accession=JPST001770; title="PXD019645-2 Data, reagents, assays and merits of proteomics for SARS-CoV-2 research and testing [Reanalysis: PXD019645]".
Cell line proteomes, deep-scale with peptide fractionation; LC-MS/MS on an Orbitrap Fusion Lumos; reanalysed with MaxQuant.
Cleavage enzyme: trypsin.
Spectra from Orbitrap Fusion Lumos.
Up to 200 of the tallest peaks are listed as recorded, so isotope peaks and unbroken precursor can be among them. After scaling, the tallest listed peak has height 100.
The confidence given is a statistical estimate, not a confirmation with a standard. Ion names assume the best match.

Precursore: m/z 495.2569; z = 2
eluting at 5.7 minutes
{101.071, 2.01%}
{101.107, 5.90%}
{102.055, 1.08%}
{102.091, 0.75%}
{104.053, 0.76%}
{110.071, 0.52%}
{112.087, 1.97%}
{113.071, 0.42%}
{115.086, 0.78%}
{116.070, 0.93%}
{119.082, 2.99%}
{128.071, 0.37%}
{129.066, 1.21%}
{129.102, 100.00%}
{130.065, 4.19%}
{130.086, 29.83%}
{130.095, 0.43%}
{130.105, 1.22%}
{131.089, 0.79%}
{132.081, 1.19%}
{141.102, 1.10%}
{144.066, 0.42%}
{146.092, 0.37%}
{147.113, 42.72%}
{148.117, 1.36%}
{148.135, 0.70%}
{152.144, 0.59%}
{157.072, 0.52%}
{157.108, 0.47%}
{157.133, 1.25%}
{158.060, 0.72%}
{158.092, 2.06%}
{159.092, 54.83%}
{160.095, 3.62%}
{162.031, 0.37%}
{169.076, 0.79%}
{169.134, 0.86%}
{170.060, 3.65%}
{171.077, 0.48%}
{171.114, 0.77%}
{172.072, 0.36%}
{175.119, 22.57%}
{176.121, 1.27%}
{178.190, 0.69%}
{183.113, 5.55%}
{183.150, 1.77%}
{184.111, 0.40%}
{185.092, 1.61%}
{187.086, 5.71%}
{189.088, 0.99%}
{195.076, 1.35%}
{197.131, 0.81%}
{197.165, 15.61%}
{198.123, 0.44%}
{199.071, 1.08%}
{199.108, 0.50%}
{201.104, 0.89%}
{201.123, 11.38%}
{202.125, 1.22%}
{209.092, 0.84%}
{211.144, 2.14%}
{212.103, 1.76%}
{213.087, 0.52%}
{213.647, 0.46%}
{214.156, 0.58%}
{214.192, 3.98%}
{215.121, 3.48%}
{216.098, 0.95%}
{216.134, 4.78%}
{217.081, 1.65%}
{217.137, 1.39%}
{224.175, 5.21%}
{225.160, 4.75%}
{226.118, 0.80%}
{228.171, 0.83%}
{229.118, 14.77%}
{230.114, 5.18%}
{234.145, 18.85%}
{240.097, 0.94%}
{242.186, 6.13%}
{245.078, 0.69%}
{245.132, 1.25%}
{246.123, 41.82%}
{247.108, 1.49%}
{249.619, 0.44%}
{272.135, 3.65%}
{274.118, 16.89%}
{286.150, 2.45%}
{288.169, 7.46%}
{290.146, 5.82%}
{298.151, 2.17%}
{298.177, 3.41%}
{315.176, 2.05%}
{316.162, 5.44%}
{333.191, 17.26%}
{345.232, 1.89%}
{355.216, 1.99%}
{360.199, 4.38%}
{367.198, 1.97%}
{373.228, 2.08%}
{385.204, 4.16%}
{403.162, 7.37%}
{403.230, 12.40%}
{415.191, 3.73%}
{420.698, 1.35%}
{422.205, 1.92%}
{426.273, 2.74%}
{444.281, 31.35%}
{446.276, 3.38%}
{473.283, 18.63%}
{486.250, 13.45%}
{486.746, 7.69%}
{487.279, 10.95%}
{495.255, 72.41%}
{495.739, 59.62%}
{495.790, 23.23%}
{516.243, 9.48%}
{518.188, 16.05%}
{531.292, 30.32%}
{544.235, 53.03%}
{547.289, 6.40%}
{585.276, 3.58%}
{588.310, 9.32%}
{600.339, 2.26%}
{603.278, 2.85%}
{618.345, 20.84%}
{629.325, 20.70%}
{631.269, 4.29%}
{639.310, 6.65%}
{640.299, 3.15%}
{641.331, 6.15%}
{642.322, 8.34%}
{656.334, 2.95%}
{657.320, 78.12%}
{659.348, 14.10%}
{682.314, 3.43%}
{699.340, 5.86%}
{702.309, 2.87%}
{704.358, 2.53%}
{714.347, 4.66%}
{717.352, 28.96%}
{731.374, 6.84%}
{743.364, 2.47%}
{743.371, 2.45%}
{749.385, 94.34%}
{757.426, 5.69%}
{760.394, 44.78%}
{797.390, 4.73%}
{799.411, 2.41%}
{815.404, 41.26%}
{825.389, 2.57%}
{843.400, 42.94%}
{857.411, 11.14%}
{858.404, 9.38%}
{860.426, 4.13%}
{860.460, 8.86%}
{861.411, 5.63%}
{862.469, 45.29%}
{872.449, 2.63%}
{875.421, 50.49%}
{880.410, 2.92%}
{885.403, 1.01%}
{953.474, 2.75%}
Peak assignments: 101.107 -> immonium K; 102.055 -> a1+; 112.087 -> immonium R-NH3; 129.102 -> y1-H2O+; 130.086 -> y1-NH3+; 131.089 -> y1-NH3+ isotope; 147.113 -> y1+; 148.117 -> y1+ isotope; 159.092 -> immonium W; 160.095 -> immonium W isotope; 286.150 -> b2+; 316.162 -> y2-NH3+; 333.191 -> y2+; 415.191 -> b3+; 422.205 -> b6++; 446.276 -> y3+; 486.250 -> precursor-H2O++; 486.746 -> precursor-NH3++; 495.255 -> precursor++; 516.243 -> a4+; 544.235 -> b4+; 629.325 -> a5+; 639.310 -> b5-H2O+; 640.299 -> b5-NH3+; 657.320 -> b5+; 704.358 -> y5+; 815.404 -> a6+; 825.389 -> b6-H2O+; 843.400 -> b6+; 860.460 -> y6+
Proposed sequence: EREELWK
Estimated probability: 99%
Next best: n/a
Mods: none
Monoisotopic mass: 988.4978 Da
Cleavages seen: 6 of 6
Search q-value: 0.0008
Neutral mass: 988.499 Da
Order not fixed by the main ion series: none